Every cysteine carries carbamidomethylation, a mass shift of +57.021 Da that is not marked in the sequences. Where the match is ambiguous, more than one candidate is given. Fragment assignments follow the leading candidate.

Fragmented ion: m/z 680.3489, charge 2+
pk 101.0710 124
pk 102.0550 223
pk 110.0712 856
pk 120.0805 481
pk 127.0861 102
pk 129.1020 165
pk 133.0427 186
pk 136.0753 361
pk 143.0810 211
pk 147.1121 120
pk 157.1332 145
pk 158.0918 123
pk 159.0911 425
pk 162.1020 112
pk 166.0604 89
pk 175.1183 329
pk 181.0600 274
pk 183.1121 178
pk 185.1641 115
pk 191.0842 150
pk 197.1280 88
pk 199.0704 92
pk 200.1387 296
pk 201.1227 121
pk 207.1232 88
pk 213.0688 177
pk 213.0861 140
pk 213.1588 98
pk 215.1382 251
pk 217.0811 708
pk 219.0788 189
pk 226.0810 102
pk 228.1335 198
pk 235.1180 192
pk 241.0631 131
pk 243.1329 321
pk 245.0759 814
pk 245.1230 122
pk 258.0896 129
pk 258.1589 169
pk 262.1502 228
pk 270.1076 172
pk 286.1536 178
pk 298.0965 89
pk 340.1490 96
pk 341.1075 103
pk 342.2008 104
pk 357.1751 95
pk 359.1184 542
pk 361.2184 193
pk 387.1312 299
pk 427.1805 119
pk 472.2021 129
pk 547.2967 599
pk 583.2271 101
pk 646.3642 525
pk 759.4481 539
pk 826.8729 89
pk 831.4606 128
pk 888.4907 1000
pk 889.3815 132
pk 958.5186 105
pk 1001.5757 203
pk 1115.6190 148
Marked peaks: 175.1183 (y1), 262.1502 (y2), 361.2184 (y3), 547.2967 (y4), 646.3642 (y5), 759.4481 (y6), 888.4907 (y7), 1001.5757 (y8), 1115.6190 (y9), 245.0759 (b2), 359.1184 (b3), 472.2021 (b4), 158.0918 (y1-NH3), 245.1230 (y2-NH3), 341.1075 (b3-H2O), 217.0811 (a2), 185.1641 (internal LV-CO), 200.1387 (internal NI-CO), 213.1588 (internal LV), 215.1382 (internal IE-CO), 228.1335 (internal NI), 243.1329 (internal IE), 258.1589 (internal VW-CO), 286.1536 (internal VW), 342.2008 (internal ELV), 357.1751 (internal ENI), 102.0550 (Imm-E), 159.0911 (Imm-W)
Proposed peptides:
1) DENIELVWVSR (0.99)
Calculated mass: 1358.6830 Da | Explained intensity: 58% | Bonds covered: 9 of 10 | From protein: protein-disulfide reductase (Bm1_31550, A0A0K0J682) | Residues: 74-84 | Taxon: Brugia malayi | Precursor neutral mass: 1358.683 Da | Residues whose order the peaks leave open: D1-E2

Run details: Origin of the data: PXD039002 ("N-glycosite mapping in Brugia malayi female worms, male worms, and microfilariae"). Organism: Brugia malayi. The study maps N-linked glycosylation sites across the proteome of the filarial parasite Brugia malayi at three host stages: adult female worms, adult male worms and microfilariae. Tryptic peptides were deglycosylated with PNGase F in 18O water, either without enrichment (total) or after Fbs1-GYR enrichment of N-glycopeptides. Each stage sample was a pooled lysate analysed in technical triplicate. The digest was prepared with trypsin. These are HCD spectra acquired on Q Exactive.